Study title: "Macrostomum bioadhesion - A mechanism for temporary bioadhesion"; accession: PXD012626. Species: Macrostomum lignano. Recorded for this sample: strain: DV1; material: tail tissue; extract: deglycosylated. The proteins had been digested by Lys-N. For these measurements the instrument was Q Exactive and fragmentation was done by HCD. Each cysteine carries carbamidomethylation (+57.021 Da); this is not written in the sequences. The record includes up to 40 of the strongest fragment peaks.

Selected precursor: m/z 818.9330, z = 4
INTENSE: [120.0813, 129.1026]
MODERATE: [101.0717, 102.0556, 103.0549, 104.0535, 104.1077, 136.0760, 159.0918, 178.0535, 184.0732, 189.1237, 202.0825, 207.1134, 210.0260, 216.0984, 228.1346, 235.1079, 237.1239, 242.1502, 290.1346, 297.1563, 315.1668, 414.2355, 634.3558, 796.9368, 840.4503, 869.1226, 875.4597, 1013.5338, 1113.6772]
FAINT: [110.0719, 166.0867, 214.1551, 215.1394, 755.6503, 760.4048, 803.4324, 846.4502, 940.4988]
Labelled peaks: 237.1239 [y2] | 315.1668 [b3] | 414.2355 [b4] | 840.4503 [b8] | 634.3558 [b12^2] | 796.9368 [b15^2] | 803.4324 [b22^3] | 297.1563 [b3-18] | 184.0732 [internal NS-18] | 202.0825 [internal NS] | 207.1134 [internal SF-28] | 214.1551 [internal LQ-28] | 216.0984 [internal QS] | 228.1346 [internal LN] | 235.1079 [internal SF] | 242.1502 [internal LQ] | 101.0717 [imm(Q)] | 102.0556 [imm(E)] | 120.0813 [imm(F)]
Candidate: KGEVPTEVVTARPLDSKETQELQSVLNSFA
Confidence in the match: toss-up
Measured neutral mass: 3271.703 Da